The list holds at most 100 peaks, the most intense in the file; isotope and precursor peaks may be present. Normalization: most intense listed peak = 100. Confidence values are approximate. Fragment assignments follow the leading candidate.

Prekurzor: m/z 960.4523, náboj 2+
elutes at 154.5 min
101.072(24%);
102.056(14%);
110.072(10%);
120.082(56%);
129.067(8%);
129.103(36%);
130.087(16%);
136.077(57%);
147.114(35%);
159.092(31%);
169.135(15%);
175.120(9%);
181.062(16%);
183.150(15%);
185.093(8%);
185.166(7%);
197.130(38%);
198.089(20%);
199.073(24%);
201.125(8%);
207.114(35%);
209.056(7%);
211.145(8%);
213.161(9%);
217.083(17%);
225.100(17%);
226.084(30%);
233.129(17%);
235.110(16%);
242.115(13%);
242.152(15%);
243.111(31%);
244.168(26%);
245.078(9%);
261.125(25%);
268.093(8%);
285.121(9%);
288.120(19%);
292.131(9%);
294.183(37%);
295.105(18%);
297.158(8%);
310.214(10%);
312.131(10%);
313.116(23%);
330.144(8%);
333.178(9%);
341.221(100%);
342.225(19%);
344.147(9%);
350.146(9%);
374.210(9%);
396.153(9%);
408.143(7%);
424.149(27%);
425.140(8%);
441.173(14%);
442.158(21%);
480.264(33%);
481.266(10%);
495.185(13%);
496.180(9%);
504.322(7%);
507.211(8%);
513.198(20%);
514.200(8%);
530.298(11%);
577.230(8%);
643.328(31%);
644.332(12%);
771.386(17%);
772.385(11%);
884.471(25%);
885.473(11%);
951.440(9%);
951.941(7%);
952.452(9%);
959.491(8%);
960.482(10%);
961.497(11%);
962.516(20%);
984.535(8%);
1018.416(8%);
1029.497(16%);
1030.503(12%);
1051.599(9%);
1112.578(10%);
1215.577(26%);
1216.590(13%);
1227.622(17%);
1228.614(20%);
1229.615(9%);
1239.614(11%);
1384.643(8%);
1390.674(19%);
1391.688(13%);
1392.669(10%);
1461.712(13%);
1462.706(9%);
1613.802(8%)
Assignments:
147.114 → y1
294.183 → y2
480.264 → y3
643.328 → y4
771.386 → y5
884.471 → y6
1112.578 → y8
1227.622 → y9
1390.674 → y10
1461.712 → y11
243.111 → b2
330.144 → b3
129.103 → y1-18
130.087 → y1-17
225.100 → b2-18
226.084 → b2-17
312.131 → b3-18
313.116 → b3-17
441.173 → b4-18
442.158 → b4-17
513.198 → b5-17
1018.416 → b9-18
101.072 → a1
951.440 → prec-18^2+
288.120 → int(SEA)
341.221 → int(VLQ)
344.147 → int(DEV)
408.143 → int(YDE)
507.211 → int(YDEV)
102.056 → imm E
120.082 → imm F
136.077 → imm Y
159.092 → imm W
342.225 → int(VLQ) 13C
481.266 → y3 13C
514.200 → b5-17 13C
644.332 → y4 13C
772.385 → y5 13C
885.473 → y6 13C
951.941 → prec-18^2+ 13C
1391.688 → y10 13C
1462.706 → y11 13C
Interpretation: QNSEAYDEVLQYWFK, 0.99
Modified residues: none
Matched intensity: 54%
Bond coverage: 12 of 14
Protein match: Mitochondrial 15S rRNA processing factor CCM1 (PPR4, A0A1D8PN34)
Stretches of unproven order: Q1-N2, E8-V9

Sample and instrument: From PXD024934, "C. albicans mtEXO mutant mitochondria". This sample is of Candida albicans origin. Experimental condition: material: isolated mitochondria; extract: FASP trypsin digest. Proteolysis: trypsin. Which instrument and fragmentation? LTQ Orbitrap Elite and HCD.